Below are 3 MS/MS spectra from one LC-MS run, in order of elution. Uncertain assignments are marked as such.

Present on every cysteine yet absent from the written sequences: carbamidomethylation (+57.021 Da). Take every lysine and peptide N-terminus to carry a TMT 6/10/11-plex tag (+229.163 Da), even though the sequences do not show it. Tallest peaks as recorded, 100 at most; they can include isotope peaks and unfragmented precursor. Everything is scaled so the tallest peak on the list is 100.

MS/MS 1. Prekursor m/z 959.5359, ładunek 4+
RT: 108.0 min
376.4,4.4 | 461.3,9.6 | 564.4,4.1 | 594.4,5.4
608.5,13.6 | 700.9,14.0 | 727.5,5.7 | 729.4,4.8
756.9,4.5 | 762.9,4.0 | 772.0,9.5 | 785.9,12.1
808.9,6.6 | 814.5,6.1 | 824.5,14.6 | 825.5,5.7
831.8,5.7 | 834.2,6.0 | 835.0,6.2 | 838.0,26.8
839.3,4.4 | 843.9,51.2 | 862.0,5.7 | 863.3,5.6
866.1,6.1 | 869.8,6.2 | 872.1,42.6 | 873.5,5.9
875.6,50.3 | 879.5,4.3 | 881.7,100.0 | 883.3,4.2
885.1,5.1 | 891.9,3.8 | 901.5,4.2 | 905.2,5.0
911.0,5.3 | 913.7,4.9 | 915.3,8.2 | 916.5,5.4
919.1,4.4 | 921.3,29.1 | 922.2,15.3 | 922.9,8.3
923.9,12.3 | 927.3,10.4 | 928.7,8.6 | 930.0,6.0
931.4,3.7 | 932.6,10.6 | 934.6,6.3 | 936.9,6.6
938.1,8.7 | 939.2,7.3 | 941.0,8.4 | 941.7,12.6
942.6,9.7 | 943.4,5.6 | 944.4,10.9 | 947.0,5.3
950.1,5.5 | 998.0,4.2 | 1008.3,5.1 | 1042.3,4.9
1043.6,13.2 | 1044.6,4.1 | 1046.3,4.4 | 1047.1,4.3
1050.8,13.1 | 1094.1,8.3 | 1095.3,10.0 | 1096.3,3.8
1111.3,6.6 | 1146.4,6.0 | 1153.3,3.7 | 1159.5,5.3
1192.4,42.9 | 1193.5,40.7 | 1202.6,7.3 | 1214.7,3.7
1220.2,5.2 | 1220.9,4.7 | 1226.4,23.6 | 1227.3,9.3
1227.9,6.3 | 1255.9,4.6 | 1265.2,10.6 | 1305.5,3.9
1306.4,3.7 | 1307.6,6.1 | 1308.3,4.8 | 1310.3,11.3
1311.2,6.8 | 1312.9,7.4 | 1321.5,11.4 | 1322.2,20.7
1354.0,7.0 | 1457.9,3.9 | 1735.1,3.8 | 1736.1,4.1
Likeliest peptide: EGLKNQSPTEAEKPASSSLPSSPPPQLLTR as its M+1 isotope, very strong
Monoisotopic mass: 3833.1143 Da
Bond coverage: 11 of 29
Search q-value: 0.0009
Protein's organism: Homo sapiens
Order not shown by the fragments: E1-S7, P8-E10, A11-E12, P14-S16, P24-R30
Annotated peaks:
461.3 y8²⁺
608.5 b7²⁺
772.0 b10²⁺
785.9 b16³⁺
824.5 y7
825.5 y7 iso1
843.9 b18³⁺
872.1 b12²⁺
875.6 b19-H2O³⁺
881.7 b19³⁺
921.3 y8
922.2 y8 iso1
1008.3 y9
1050.8 b13²⁺
1095.3 y10
1096.3 y10 iso1
1192.4 y11
1193.5 y11 iso1
1265.2 b18²⁺
1305.5 y12
1306.4 y12 iso1
1310.3 y23²⁺
1322.2 b19²⁺

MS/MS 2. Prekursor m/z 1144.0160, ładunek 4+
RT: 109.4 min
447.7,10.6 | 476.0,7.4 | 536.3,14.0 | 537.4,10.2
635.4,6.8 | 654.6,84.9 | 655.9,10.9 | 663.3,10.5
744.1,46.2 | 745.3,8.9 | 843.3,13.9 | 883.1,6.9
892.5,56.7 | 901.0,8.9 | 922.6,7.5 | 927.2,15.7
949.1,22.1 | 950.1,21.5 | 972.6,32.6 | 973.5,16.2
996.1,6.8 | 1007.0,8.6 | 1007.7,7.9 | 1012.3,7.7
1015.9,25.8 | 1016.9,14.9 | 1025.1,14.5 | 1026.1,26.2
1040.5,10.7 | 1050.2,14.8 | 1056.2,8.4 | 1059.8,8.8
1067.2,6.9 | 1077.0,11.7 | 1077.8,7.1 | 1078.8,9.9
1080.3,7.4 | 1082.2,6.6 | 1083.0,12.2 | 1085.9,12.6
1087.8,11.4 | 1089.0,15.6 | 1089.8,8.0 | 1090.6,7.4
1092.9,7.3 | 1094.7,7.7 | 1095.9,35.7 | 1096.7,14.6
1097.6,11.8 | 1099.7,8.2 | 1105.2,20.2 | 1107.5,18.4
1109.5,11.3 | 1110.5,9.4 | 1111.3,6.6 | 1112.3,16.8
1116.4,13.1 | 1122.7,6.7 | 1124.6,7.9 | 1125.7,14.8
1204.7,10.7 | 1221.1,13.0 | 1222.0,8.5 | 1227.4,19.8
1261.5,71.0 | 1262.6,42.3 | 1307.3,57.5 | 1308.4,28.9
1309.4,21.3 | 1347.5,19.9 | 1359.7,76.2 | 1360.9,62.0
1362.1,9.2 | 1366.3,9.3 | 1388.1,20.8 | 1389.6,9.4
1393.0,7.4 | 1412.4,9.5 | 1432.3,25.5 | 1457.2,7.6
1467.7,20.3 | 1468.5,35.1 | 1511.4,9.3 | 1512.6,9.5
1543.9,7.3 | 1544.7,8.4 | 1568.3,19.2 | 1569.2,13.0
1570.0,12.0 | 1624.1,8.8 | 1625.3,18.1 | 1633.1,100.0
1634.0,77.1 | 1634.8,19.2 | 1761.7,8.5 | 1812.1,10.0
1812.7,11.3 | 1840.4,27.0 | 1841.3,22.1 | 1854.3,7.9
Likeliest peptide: CQLGYKDYPTCVSCGCN[Deamidated]PVGSASDEPCTGPCVCK as its M+1 isotope, moderate or CQLGYKDYPTCVSCGCNPVGSASDEPCTGPCVCK as its M+2 isotope, very weak
Either deamidation, or the instrument picked a heavier isotope.
Protein's organism: Homo sapiens
Annotated peaks (first sequence):
536.3 y2
635.4 y3
654.6 y9²⁺
744.1 b8²⁺
892.5 y5
927.2 y15²⁺
949.1 y6
972.6 b12²⁺
1015.9 b13²⁺
1025.1 y17²⁺
1050.2 y7
1083.0 y18²⁺
1095.9 b14²⁺
1124.6 b15²⁺
1307.3 y9
1308.4 y9 iso1
1359.7 b19²⁺
1432.3 b21²⁺
1467.7 b22²⁺
1468.5 b8-H2O
1511.4 b23²⁺
1543.9 y26²⁺
1624.1 b25-H2O²⁺
1625.3 y27²⁺
1633.1 b25²⁺
1761.7 b27²⁺
1812.1 b28²⁺

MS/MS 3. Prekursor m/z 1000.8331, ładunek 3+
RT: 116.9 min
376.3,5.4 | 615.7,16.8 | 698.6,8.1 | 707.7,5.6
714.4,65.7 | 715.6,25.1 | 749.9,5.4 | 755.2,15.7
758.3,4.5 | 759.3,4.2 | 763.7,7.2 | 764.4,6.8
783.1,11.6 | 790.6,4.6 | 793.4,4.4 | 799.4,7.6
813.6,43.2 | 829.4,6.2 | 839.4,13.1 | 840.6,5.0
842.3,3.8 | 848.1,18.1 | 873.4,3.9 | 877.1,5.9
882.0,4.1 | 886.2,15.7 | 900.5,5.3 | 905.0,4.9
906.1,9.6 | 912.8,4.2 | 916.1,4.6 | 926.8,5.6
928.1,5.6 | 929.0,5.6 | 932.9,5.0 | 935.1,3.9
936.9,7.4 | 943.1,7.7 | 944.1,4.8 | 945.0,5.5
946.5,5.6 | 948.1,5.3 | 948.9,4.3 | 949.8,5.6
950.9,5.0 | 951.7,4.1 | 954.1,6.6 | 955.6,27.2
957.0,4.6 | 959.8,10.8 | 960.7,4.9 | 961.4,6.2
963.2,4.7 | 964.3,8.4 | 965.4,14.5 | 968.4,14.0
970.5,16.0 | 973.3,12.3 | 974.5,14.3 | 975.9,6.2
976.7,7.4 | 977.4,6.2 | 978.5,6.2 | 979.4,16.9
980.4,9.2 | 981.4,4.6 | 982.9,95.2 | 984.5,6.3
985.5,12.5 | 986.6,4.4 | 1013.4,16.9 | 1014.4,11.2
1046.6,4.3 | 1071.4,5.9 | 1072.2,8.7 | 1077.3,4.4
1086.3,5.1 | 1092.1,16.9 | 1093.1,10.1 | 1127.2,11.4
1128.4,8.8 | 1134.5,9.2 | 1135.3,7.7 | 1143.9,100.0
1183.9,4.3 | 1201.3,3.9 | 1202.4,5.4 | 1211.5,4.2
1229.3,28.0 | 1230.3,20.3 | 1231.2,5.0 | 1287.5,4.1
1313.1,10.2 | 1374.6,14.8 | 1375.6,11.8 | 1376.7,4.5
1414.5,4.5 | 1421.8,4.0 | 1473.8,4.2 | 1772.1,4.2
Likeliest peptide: MCLSANGEHPSLVSCNPSDPLQK as its M+1 isotope, strong or MCLSAN[Deamidated]GEHPSLVSCNPSDPLQK, very weak
Either deamidation, or the instrument picked a heavier isotope.
Monoisotopic mass: 2998.4716 Da
Bond coverage: 12 of 22
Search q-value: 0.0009
Protein's organism: Homo sapiens
Order not shown by the fragments: M1-N6, P10-L12, P17-S18, P20-Q22
Annotated peaks (first sequence):
615.7 b9²⁺
714.4 y4
755.2 b12-NH3²⁺ or b12-H2O²⁺
763.7 b12²⁺
813.6 b13²⁺
829.4 y5
886.2 y14²⁺
906.1 b6
936.9 b15²⁺
963.2 b7
1013.4 y7
1014.4 y7 iso1
1092.1 b8
1093.1 b8 iso1
1134.5 b19-H2O²⁺
1143.9 b19²⁺
1229.3 b9
1230.3 b9 iso1
1287.5 y9
1313.1 b22²⁺
1374.6 y10
1375.6 y10 iso1
1473.8 y11

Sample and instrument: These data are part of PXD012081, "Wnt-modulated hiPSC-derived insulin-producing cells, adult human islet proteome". Material from Homo sapiens was analysed. Sample conditions: run type: fraction series; material: hiPSC-derived pancreatic endocrine cells and adult pancreatic islets (mixed in TMT pool); extract: basic pH reversed-phase peptide fraction. The proteins were cleaved with trypsin. For these measurements the instrument was Orbitrap Fusion and fragmentation was done by CID. Expect fragment mass errors of up to 0.5 m/z.